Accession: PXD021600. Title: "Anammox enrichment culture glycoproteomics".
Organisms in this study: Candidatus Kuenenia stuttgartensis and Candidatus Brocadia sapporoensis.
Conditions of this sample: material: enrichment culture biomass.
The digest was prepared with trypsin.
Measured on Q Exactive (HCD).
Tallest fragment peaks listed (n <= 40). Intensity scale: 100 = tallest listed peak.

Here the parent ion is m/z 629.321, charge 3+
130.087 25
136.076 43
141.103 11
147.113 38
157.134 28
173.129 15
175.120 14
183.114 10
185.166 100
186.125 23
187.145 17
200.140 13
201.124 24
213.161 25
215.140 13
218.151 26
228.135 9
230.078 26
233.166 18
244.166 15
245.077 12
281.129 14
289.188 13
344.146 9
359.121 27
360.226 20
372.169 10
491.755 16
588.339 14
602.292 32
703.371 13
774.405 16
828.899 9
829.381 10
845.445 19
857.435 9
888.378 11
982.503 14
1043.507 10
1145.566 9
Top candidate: VLNDEVAYHAAN[Deamidated]IDAAAK
Probability: 0.99
Calculated monoisotopic mass: 1884.9218 Da; Explained intensity: 67%; Bond coverage: 11 of 17; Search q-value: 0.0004; Protein: Small soluble cyt c (naxL, Q1Q7P4); Neutral mass: 1884.941 Da
Annotation: 130.087 y1-NH3; 136.076 imm(Y); 147.113 y1; 185.166 a2; 200.140 y2-H2O; 201.124 y2-NH3; 213.161 b2; 218.151 y2; 228.135 internal-LN; 230.078 internal-ND; 245.077 internal-DE; 289.188 y3; 344.146 internal-DEV; 359.121 internal-NDE; 360.226 y4; 372.169 internal-AYH; 491.755 y10++; 588.339 y6; 703.371 y7; 774.405 y8; 845.445 y9; 982.503 y10; 1145.566 y11